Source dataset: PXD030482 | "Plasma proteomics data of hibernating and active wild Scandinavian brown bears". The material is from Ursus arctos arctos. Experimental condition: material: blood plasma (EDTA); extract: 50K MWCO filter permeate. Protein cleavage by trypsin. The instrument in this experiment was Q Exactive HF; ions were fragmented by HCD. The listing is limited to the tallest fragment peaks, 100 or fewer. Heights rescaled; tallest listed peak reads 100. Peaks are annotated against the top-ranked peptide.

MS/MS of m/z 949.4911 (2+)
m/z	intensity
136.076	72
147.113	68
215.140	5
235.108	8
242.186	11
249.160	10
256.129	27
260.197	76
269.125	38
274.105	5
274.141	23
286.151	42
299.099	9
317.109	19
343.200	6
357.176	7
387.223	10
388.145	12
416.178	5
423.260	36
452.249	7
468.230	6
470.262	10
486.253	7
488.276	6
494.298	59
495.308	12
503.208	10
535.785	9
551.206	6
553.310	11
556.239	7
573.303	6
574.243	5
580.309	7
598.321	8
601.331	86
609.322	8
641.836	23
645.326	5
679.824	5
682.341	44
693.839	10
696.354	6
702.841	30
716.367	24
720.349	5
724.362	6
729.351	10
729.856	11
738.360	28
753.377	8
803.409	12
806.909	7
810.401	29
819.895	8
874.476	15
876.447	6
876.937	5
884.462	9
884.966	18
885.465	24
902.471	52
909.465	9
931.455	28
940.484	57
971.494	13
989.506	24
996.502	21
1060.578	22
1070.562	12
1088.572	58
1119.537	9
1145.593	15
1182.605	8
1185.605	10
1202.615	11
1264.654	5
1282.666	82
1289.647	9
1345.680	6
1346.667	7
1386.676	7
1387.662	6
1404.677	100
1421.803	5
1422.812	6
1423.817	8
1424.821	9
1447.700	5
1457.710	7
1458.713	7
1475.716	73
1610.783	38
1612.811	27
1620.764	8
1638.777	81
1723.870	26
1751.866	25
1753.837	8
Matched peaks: b14 1404.677 | b16 1638.777 | y2 260.197 | b15 1475.716 | imm. Y 136.076 | y1 147.113 | y4 494.298 | b10 1088.572 | precursor-H2O++ 940.484 | b8 902.471 | b2 286.151 | b2-NH3 269.125 | a16 1610.783 | y3 423.260 | b14++ 702.841 | y8 810.401 | b15++ 738.360 | SVS-H2O internal 256.129 | y16 1612.811 | a17 1723.870 | b17 1751.866 | b6 716.367 | y17++ M+1 885.465 | b9 989.506 | SVS internal 274.141 | a10 1060.578 | y10 996.502 | GGSD internal 317.109 | y17++ 884.966 | a8 874.476 | b11 1145.593 | b9-H2O 971.494 | b10-H2O 1070.562 | b7 803.409 | b5 553.310 | b15-NH3++ 729.856 | y2-H2O 242.186 | b12 1202.615 | b12-NH3 1185.605 | b15-H2O++ 729.351 | b14-H2O++ 693.839 | y9 909.465 | b13 1289.647 | b8-H2O 884.462 | b10-H2O++ 535.785 | y7 753.377 | y12 1182.605 | b16-H2O 1620.764 | b16++ 819.895 | y5 609.322 | AY internal 235.108 | b14-H2O 1386.676 | b15-H2O M+1 1458.713 | y16++ 806.909 | b9-H2O++ 486.253 | b15-H2O 1457.710 | b11++ 573.303 | y13 1345.680 | b14-NH3 1387.662 | y6 696.354 | VSVG internal 343.200 | b13++ 645.326 | SDA internal 274.105
Assignment: ERPGLYSVSVGGSDAYIK - high, 99%
Precursor mass error: +5.0 ppm
Backbone bonds with an ion: 15 of 17
Protein: Pentraxin family member (CRP, A0A452R8V7)
Precursor neutral mass: 1896.968 Da